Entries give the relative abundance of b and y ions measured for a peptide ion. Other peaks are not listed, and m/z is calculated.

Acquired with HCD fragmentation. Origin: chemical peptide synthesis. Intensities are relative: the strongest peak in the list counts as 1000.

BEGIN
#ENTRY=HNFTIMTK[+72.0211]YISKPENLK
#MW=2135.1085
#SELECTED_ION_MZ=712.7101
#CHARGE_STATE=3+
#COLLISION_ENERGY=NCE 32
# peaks
147.113	750 (y1)
252.109	615 (b2)
260.197	74 (y2)
300.671	21 (y5^2)
374.240	100 (y3)
399.178	147 (b3)
408.235	22 (y7^2)
464.777	33 (y8^2)
500.225	43 (b4)
546.308	154 (y9^2)
600.335	1000 (y5)
613.309	757 (b5)
696.890	14 (y11^2)
704.850	197 (b11^2)
728.430	87 (y6)
744.350	229 (b6)
762.411	306 (y12^2)
815.462	610 (y7)
818.953	109 (y13^2)
928.546	353 (y8)
938.967	281 (b15^2)
943.011	210 (y15^2)
1000.032	80 (y16^2)
1045.514	218 (b8)
1091.609	438 (y9)
1208.577	165 (b9)
1291.726	31 (y10)
1321.661	39 (b10)
1523.814	44 (y12)
END

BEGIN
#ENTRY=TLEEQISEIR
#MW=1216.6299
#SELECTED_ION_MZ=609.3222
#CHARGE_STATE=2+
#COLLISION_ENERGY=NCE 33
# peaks
175.119	156 (y1)
215.139	455 (b2)
288.203	180 (y2)
344.182	81 (b3)
417.246	90 (y3)
473.224	39 (b4)
504.278	408 (y4)
601.283	33 (b5)
617.362	302 (y5)
745.420	298 (y6)
874.463	471 (y7)
1003.505	1000 (y8)
1116.589	27 (y9)
END

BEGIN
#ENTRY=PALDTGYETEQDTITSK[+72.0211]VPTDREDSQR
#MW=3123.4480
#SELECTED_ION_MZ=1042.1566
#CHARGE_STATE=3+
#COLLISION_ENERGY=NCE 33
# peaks
169.097	1000 (b2)
175.119	283 (y1)
282.181	235 (b3)
390.210	536 (y3)
395.694	188 (y6^2)
397.208	500 (b4)
505.237	64 (y4)
552.257	243 (y9^2)
601.792	108 (y10^2)
701.850	80 (y11^2)
790.380	276 (y6)
795.890	113 (y13^2)
852.432	94 (y14^2)
902.955	762 (y15^2)
960.469	185 (y16^2)
1024.498	294 (y17^2)
1089.019	242 (y18^2)
1139.543	704 (y19^2)
1204.065	604 (y20^2)
1285.596	387 (y21^2)
1314.107	802 (y22^2)
1364.631	606 (y23^2)
1422.144	712 (y24^2)
1478.686	421 (y25^2)
1514.205	160 (y26^2)
END

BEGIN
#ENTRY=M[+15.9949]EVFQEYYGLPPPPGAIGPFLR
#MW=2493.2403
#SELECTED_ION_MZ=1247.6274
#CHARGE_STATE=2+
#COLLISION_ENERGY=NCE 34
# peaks
175.119	149 (y1)
277.085	47 (b2)
376.154	135 (b3)
589.346	51 (y5)
780.323	33 (b6)
1024.594	71 (y10)
1121.647	129 (y11)
1218.699	1000 (y12)
1388.805	67 (y14)
1551.868	52 (y15)
END

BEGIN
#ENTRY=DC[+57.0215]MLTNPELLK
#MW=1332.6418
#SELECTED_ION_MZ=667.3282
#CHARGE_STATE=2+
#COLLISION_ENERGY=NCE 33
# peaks
147.113	199 (y1)
260.197	78 (y2)
276.065	1000 (b2)
357.213	48 (y6^2)
373.281	115 (y3)
407.105	233 (b3)
502.324	35 (y4)
520.189	19 (b4)
599.376	451 (y5)
713.419	170 (y6)
814.467	586 (y7)
927.551	442 (y8)
1058.591	347 (y9)
END